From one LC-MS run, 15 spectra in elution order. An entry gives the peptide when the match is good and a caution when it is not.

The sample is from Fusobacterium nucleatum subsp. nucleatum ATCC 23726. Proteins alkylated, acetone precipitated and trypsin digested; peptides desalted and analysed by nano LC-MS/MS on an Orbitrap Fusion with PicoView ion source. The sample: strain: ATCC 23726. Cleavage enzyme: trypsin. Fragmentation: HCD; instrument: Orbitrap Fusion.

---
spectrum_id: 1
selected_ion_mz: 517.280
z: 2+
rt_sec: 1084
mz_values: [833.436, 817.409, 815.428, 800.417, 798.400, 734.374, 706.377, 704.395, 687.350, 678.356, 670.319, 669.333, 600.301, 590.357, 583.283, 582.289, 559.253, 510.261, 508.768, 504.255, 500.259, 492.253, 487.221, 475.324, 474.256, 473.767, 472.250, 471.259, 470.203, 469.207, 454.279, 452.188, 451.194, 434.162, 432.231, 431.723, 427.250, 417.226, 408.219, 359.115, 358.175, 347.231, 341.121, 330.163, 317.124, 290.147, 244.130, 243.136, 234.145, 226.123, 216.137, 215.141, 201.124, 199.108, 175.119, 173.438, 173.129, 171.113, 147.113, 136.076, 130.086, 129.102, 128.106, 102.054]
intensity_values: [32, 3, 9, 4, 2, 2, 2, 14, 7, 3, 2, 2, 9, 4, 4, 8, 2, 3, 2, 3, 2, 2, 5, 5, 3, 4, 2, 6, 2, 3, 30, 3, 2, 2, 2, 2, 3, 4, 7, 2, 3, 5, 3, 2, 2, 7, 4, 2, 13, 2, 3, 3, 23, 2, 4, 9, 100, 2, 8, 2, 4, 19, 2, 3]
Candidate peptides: {"SLENDKISK": "confident"}
Explained intensity: 65%
From protein: Fructose-1,6-bisphosphatase (glpX, D5RCD7)
Residues: 252-260
Order not shown by the fragments: none
Assigned peaks: 147.113 is y1; 234.145 is y2; 347.231 is y3; 475.324 is y4; 590.357 is y5; 704.395 is y6; 833.436 is y7; 417.226 is y7^2+; 473.767 is y8^2+; 201.124 is b2; 330.163 is b3; 800.417 is b7; 129.102 is y1-H2O; 130.086 is y1-NH3; 216.137 is y2-H2O; 815.428 is y7-H2O; 408.219 is y7-H2O^2+; 173.129 is a2; 508.768 is prec-NH3^2+; 215.141 is int LE-CO; 243.136 is int LE; 244.130 is int DK; 358.175 is int NDK; 471.259 is int NDKI; 102.054 is imm E

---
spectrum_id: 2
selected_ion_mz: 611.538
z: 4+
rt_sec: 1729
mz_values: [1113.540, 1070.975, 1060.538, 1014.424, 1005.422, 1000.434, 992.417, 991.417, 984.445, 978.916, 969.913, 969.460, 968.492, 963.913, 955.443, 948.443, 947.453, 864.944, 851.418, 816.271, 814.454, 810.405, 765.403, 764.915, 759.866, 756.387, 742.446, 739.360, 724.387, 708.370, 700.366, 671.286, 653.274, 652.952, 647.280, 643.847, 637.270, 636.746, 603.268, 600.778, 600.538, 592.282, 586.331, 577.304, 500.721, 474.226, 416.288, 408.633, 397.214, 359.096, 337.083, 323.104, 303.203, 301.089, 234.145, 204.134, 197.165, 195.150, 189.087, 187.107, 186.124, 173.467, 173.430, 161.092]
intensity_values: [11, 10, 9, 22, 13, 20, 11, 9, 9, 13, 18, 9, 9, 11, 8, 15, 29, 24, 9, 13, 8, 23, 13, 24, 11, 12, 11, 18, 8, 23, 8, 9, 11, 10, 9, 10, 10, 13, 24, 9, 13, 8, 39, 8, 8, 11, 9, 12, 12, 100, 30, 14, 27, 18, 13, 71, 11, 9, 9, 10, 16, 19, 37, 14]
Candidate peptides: {"TSNTC(cam)DVVLEDC(cam)RIPASALVGK, carrying a calcium ion in place of two protons (+37.947 Da) at an undetermined site": "fairly confident"}
From protein: Acyl-CoA dehydrogenase, C-terminal domain protein (acdA, D5REL3)
Residues: 204-225
Assigned peaks: 204.134 is y2; 303.203 is y3; 416.288 is y4; 742.446 is y8; 586.331 is y11^2+; 643.847 is y12^2+; 708.370 is y13^2+; 764.915 is y14^2+; 814.454 is y15^2+; 189.087 is b2; 978.916 is b17^2+; 1014.424 is b18^2+; 1070.975 is b19^2+; 186.124 is y2-H2O; 187.107 is y2-NH3; 756.387 is y14-NH3^2+; 969.913 is b17-H2O^2+; 1005.422 is b18-H2O^2+; 161.092 is a2

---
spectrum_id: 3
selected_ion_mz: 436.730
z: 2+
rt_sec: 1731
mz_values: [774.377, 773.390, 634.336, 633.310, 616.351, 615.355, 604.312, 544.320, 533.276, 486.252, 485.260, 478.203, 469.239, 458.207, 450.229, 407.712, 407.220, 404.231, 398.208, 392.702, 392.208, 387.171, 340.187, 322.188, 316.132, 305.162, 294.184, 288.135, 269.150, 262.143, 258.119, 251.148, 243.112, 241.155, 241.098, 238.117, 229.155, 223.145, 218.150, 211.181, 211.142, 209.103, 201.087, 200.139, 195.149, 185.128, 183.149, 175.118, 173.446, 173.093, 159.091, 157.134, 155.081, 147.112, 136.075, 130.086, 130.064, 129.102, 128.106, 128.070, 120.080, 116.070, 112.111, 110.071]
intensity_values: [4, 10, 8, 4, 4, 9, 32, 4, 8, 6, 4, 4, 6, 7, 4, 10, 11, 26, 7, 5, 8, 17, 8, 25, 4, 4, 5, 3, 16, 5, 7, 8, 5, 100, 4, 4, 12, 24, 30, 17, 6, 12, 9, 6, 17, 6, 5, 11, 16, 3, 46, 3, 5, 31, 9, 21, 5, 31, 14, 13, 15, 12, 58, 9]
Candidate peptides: {"(+26)-EIAEWAK": "fairly confident"}
Explained intensity: 49%
From protein: N-acetyl sugar amidotransferase (HMPREF0397_1941, D5RFF6)
Residues: 47-53
Order not shown by the fragments: E1-I2
Assigned peaks: 147.112 is y1; 218.150 is y2; 404.231 is y3; 533.276 is y4; 604.312 is y5; 269.150 is b2; 340.187 is b3; 469.239 is b4; 129.102 is y1-H2O; 130.086 is y1-NH3; 200.139 is y2-H2O; 128.070 is a1; 241.155 is a2; 157.134 is int IA-CO; 173.093 is int AE-CO; 185.128 is int IA; 201.087 is int AE; 288.135 is int EW-CO; 316.132 is int EW; 458.207 is int AEWA; 159.091 is imm W

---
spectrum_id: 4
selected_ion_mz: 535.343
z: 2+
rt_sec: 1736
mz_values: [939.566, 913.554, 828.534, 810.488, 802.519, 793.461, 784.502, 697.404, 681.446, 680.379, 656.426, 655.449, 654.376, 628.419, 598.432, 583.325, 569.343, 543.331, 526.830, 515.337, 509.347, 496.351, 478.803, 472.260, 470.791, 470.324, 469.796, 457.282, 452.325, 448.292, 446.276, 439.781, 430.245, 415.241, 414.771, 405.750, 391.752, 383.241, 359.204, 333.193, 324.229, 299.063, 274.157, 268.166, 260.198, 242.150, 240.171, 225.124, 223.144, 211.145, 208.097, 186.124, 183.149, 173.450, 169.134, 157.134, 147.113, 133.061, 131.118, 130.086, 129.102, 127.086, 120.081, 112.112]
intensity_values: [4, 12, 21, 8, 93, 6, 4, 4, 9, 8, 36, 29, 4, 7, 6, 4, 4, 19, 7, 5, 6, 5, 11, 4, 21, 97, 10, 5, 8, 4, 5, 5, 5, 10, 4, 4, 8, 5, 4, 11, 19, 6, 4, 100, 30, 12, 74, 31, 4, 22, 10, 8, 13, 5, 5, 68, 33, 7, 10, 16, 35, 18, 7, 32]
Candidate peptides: no confident match

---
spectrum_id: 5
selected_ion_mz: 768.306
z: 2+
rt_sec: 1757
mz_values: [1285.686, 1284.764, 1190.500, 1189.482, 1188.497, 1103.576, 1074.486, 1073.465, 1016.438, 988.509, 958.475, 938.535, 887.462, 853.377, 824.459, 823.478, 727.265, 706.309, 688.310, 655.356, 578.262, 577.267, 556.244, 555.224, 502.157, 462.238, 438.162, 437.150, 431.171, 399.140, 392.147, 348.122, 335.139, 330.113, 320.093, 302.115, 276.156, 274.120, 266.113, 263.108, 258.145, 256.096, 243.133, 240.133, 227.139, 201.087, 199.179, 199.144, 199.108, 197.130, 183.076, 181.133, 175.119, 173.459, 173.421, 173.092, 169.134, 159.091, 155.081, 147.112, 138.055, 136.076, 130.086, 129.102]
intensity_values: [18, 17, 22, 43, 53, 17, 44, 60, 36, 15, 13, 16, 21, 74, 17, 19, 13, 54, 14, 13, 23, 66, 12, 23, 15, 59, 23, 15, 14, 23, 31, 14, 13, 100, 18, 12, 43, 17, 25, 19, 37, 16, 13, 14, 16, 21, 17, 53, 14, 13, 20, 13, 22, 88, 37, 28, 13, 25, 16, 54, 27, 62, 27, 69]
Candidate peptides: {"EAM(ox)N(deam)GYFEDWEK": "fairly confident"}
Explained intensity: 54%
From protein: arsenite-transporting ATPase (arsA, D5REL5)
Residues: 249-260
Order not shown by the fragments: E1-A2
Assigned peaks: 147.112 is y1; 276.156 is y2; 462.238 is y3; 577.267 is y4; 706.309 is y5; 853.377 is y6; 1016.438 is y7; 1073.465 is y8; 1188.497 is y9; 201.087 is b2; 348.122 is b3; 129.102 is y1-H2O; 130.086 is y1-NH3; 258.145 is y2-H2O; 688.310 is y5-H2O; 183.076 is b2-H2O; 330.113 is b3-H2O; 502.157 is b5-H2O; 173.092 is a2; 274.120 is int DW-CO; 302.115 is int DW; 320.093 is int M(ox)N(deam)G; 392.147 is int FED; 136.076 is imm Y; 159.091 is imm W

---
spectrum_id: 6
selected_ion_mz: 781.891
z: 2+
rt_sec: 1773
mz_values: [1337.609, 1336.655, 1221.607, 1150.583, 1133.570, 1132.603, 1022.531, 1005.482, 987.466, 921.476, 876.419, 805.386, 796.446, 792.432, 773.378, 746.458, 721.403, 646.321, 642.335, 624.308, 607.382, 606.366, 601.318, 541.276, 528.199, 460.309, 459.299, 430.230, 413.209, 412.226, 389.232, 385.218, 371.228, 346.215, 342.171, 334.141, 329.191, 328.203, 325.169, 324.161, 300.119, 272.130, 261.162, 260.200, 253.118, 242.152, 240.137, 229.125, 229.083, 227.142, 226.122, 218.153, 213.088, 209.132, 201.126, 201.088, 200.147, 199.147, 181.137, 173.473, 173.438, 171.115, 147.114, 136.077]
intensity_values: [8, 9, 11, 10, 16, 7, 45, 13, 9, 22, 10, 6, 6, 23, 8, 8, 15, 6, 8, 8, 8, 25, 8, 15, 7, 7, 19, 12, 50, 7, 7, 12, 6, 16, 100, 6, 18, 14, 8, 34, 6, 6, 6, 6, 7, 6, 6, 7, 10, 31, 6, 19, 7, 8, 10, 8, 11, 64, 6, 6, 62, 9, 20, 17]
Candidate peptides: {"(+26)-LSDAQTEADFLQAK": "fairly confident"}
Explained intensity: 64%
From protein: Efflux transporter, RND family, MFP subunit (HMPREF0397_1743, D5REV8)
Residues: 102-115
Order not shown by the fragments: L1-S2
Assigned peaks: 147.114 is y1; 218.153 is y2; 346.215 is y3; 459.299 is y4; 606.366 is y5; 721.403 is y6; 792.432 is y7; 921.476 is y8; 1022.531 is y9; 1150.583 is y10; 1336.655 is y12; 227.142 is b2; 342.171 is b3; 413.209 is b4; 541.276 is b5; 201.126 is y2-NH3; 328.203 is y3-H2O; 329.191 is y3-NH3; 1133.570 is y10-NH3; 209.132 is b2-H2O; 324.161 is b3-H2O; 624.308 is b6-H2O; 199.147 is a2; 773.378 is prec-NH3^2+; 201.088 is int EA; 242.152 is int LQ; 261.162 is int FL

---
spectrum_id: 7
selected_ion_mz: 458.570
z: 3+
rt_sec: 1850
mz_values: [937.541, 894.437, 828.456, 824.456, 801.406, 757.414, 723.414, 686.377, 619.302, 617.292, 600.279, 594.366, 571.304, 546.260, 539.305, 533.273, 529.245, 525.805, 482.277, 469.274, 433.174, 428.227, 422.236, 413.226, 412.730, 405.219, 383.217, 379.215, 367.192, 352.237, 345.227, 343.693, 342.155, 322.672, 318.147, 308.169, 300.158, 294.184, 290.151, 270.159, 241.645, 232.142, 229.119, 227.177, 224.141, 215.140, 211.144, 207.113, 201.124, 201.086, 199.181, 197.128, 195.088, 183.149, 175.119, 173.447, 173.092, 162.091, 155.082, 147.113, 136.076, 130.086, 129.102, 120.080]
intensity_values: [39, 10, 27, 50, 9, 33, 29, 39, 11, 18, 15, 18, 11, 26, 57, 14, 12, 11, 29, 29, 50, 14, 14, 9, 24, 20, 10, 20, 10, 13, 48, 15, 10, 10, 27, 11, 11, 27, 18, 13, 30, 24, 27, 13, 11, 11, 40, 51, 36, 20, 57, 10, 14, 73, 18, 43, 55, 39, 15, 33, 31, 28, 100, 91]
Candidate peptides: {"(+26)-YQDLAAFGHIGR": "fairly confident"}
Explained intensity: 40%
From protein: S-adenosylmethionine synthase (metK, Q8RGE5)
Residues: 350-361
Order not shown by the fragments: Y1-Q2
Assigned peaks: 175.119 is y1; 232.142 is y2; 345.227 is y3; 482.277 is y4; 241.645 is y4^2+; 539.305 is y5; 270.159 is y5^2+; 686.377 is y6; 343.693 is y6^2+; 757.414 is y7; 379.215 is y7^2+; 828.456 is y8; 318.147 is b2; 433.174 is b3; 546.260 is b4; 617.292 is b5; 600.279 is b5-NH3; 162.091 is a1; 290.151 is a2; 300.158 is int DLA; 342.155 is int FGH; 120.080 is imm F; 136.076 is imm Y

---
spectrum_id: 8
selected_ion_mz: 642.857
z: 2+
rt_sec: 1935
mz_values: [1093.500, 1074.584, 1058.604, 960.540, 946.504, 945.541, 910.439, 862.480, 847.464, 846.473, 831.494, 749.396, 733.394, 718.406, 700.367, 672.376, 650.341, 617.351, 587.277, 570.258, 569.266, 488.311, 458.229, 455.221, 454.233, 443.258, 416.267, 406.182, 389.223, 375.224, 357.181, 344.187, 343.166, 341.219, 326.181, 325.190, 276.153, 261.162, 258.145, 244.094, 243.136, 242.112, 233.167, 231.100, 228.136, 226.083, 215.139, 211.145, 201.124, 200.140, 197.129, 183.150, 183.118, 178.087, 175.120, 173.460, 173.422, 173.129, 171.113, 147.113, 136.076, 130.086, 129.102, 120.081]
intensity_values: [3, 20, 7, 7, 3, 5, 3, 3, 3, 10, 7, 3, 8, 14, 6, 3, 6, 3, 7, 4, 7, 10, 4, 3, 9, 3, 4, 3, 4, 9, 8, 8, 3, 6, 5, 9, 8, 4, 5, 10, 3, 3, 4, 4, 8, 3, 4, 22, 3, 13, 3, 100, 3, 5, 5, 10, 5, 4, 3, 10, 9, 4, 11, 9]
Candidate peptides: {"(+26)-AINEITEIVEK": "tentative", "(+26)-ALNEITEIVEK": "tentative"}
Leucine and isoleucine cannot be told apart here.
Assigned peaks for the leading candidate: 147.113 is y1; 276.153 is y2; 375.224 is y3; 488.311 is y4; 617.351 is y5; 718.406 is y6; 831.494 is y7; 960.540 is y8; 1074.584 is y9; 211.145 is b2; 325.190 is b3; 454.233 is b4; 129.102 is y1-H2O; 130.086 is y1-NH3; 258.145 is y2-H2O; 650.341 is b6-H2O; 183.150 is a2; 197.129 is int IT-H2O; 200.140 is int IN-CO; 215.139 is int IT; 226.083 is int NE-H2O; 228.136 is int IN; 231.100 is int TE; 243.136 is int EI; 244.094 is int NE; 344.187 is int EIT; 357.181 is int INE; 458.229 is int NEIT

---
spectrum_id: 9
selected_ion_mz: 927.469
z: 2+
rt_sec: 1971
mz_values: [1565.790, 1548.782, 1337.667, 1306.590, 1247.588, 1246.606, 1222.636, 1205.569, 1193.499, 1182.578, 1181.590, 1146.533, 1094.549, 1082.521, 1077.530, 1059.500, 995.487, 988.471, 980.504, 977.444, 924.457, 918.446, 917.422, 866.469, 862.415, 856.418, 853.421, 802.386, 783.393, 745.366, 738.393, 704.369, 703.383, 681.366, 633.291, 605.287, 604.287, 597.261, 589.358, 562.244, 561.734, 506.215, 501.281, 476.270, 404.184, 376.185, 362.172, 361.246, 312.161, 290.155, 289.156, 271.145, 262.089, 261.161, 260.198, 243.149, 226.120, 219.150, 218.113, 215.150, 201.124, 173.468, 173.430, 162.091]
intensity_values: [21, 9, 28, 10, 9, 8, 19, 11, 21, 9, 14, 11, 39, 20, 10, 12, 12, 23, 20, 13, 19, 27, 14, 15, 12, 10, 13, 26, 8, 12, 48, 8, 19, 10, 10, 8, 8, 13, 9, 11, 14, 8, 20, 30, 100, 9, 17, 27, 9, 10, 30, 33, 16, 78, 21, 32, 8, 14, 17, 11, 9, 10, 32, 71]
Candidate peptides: {"(ac)-FVDIDKNNYNIDTIK": "fairly confident"}
Explained intensity: 52%
From protein: UDP-4-keto-6-deoxy-N-acetylglucosamine 4-aminotransferase (pseC, D5RFF7)
Residues: 98-112
Order not shown by the fragments: F1-V2, Y9-N10, I14-K15
Assigned peaks: 260.198 is y2; 361.246 is y3; 476.270 is y4; 589.358 is y5; 866.469 is y7; 980.504 is y8; 1094.549 is y9; 1222.636 is y10; 1337.667 is y11; 1565.790 is y13; 783.393 is y13^2+; 289.156 is b2; 404.184 is b3; 988.471 is b8; 633.291 is b10^2+; 1077.530 is y9-NH3; 1548.782 is y13-NH3; 271.145 is b2-H2O; 856.418 is b7-H2O; 1247.588 is b10-H2O; 162.091 is a1; 261.161 is a2; 376.185 is a3; 918.446 is prec-H2O^2+

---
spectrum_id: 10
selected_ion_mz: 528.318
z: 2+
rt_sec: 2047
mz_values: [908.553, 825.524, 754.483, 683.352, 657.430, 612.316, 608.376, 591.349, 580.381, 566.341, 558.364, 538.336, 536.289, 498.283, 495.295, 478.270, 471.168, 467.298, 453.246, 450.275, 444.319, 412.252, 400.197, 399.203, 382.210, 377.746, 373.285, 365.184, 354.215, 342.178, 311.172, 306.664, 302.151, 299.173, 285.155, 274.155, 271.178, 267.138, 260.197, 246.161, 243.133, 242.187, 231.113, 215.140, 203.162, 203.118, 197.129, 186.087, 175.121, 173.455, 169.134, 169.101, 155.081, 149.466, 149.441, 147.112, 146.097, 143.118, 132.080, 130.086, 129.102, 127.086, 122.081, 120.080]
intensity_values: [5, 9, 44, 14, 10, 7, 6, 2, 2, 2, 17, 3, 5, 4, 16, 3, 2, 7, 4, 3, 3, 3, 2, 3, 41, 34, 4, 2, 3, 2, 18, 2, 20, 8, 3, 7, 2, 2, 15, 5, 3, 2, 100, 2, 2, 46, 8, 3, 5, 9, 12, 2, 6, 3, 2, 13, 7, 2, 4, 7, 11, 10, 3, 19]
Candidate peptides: {"(+26)-FGAPVNAILK": "leaning"}
Assigned peaks: 147.112 is y1; 260.197 is y2; 373.285 is y3; 444.319 is y4; 558.364 is y5; 657.430 is y6; 754.483 is y7; 377.746 is y7^2+; 825.524 is y8; 231.113 is b2; 302.151 is b3; 399.203 is b4; 612.316 is b6; 683.352 is b7; 129.102 is y1-H2O; 130.086 is y1-NH3; 242.187 is y2-H2O; 146.097 is a1; 203.118 is a2; 274.155 is a3; 169.134 is int PV-CO; 186.087 is int NA; 197.129 is int PV; 285.155 is int VNA; 299.173 is int NAI; 311.172 is int PVN; 382.210 is int APVN; 495.295 is int PVNAI; 608.376 is int PVNAIL; 120.080 is imm F

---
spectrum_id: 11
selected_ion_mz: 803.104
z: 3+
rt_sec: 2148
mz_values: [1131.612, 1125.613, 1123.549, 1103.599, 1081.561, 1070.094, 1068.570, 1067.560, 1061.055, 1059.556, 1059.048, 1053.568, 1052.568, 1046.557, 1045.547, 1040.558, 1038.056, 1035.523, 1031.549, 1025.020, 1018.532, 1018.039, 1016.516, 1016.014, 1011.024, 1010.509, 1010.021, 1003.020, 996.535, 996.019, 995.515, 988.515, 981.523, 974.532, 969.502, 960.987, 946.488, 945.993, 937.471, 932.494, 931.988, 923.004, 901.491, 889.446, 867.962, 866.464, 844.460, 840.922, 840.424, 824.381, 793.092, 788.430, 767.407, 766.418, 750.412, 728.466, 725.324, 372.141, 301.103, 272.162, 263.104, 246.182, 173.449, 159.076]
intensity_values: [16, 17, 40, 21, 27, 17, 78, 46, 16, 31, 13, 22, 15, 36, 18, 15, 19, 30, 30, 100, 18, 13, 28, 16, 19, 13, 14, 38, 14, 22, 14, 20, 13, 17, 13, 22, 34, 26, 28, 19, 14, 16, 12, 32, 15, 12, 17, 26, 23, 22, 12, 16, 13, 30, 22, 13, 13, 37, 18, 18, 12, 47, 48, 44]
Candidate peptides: {"SAIGSFLGTLSPLKPGDLGAQIVK + a calcium ion in place of two protons (+37.947 Da) (site open)": "tentative"}
Assigned peaks: 246.182 is y2; 728.466 is y7; 1035.523 is y10; 866.464 is y17^2+; 923.004 is y18^2+; 996.535 is y19^2+; 1068.570 is y21^2+; 750.412 is y22^3+; 159.076 is b2; 272.162 is b3; 1131.612 is b12; 840.424 is b17^2+; 960.987 is b20^2+; 1025.020 is b21^2+; 1081.561 is b22^2+; 1031.549 is y20-NH3^2+; 1059.556 is y21-H2O^2+; 1016.014 is b21-H2O^2+; 1016.516 is b21-NH3^2+; 840.922 is b17^2+ M+1

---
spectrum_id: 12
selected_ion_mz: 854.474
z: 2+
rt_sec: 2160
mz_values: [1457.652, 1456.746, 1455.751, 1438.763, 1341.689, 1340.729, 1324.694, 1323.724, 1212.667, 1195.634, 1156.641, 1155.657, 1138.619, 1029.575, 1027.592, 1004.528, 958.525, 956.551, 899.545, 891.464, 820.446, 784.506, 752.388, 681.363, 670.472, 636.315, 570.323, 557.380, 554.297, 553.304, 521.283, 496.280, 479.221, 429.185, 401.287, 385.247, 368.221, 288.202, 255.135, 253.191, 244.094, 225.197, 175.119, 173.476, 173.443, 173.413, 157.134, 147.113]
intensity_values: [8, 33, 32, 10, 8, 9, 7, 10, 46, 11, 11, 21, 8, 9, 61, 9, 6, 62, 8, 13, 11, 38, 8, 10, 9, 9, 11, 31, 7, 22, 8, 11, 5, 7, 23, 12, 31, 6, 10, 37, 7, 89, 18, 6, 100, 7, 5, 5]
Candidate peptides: {"(+26)-LLDQGQAGDNIGVLLR": "leaning"}
Assigned peaks: 175.119 is y1; 288.202 is y2; 401.287 is y3; 557.380 is y5; 670.472 is y6; 784.506 is y7; 899.545 is y8; 956.551 is y9; 1027.592 is y10; 1155.657 is y11; 1212.667 is y12; 1340.729 is y13; 1455.751 is y14; 253.191 is b2; 368.221 is b3; 496.280 is b4; 553.304 is b5; 681.363 is b6; 752.388 is b7; 1138.619 is y11-NH3; 1195.634 is y12-NH3; 1323.724 is y13-NH3; 225.197 is a2; 244.094 is int DQ; 1456.746 is y14 M+1

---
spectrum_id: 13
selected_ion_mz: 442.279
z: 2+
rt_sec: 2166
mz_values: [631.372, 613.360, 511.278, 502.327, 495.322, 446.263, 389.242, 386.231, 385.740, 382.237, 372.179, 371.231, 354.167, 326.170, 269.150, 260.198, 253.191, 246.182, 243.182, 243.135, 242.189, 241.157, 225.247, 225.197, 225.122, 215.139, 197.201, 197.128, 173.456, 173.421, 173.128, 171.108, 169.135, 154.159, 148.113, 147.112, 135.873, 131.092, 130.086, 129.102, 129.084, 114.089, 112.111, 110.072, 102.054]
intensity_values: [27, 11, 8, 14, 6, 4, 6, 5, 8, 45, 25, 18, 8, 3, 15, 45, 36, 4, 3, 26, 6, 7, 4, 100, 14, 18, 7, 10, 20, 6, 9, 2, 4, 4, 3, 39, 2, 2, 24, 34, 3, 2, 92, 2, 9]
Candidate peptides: {"(+26)-LLELELK": "tentative", "(+26)-LLELEIK": "tentative"}
Leucine and isoleucine cannot be told apart here.
Assigned peaks for the leading candidate: 147.112 is y1; 260.198 is y2; 389.242 is y3; 502.327 is y4; 631.372 is y5; 253.191 is b2; 382.237 is b3; 495.322 is b4; 129.102 is y1-H2O; 130.086 is y1-NH3; 242.189 is y2-H2O; 371.231 is y3-H2O; 613.360 is y5-H2O; 112.111 is a1; 225.197 is a2; 215.139 is int LE-CO; 243.135 is int LE; 354.167 is int ELE-H2O; 372.179 is int ELE; 102.054 is imm E

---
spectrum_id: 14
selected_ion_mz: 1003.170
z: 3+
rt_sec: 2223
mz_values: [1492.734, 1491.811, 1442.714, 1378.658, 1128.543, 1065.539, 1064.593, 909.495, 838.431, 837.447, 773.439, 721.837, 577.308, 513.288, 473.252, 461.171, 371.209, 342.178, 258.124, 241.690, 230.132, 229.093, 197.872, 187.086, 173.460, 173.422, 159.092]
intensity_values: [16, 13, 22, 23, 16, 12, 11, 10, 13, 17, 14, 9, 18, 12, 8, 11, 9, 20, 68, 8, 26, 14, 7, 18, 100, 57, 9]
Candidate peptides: {"AWINNINDTFYVLGSAVGPHPYPSM(ox)VK isolated at M+1": "tentative", "AWINNIDDTFYVLGSAVGPHPYPSM(ox)VK": "doubtful"}
More than one peptide fits the precursor and some of the fragments.
Assigned peaks for the leading candidate: 577.308 is y5; 1128.543 is y10; 1442.714 is y14; 258.124 is b2; 371.209 is b3; 230.132 is a2; 342.178 is int INN; 159.092 is imm W

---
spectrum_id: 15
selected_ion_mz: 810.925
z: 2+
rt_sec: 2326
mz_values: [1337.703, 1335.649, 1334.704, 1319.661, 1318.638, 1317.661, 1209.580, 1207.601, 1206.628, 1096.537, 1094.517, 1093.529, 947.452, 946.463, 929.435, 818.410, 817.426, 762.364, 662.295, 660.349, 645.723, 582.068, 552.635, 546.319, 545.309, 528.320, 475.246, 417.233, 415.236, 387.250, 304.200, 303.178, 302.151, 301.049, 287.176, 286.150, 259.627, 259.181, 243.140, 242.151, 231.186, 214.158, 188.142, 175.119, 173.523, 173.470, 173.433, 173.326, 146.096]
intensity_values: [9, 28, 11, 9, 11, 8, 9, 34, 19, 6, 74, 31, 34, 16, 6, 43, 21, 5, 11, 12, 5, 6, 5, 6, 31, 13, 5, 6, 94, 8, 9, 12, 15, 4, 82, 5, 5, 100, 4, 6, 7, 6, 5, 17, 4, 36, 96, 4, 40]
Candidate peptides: {"(+26)-IFQIFEGTNEIQR": "fairly confident"}
Explained intensity: 45%
From protein: Acyl-CoA dehydrogenase, C-terminal domain protein (acdA, D5REL3)
Residues: 356-368
Order not shown by the fragments: I1-F2, G7-N9, E10-I11
Assigned peaks: 175.119 is y1; 303.178 is y2; 545.309 is y4; 817.426 is y7; 946.463 is y8; 1093.529 is y9; 1206.628 is y10; 287.176 is b2; 415.236 is b3; 528.320 is b4; 286.150 is y2-NH3; 929.435 is y8-NH3; 1317.661 is y11-NH3; 259.181 is a2; 242.151 is int QI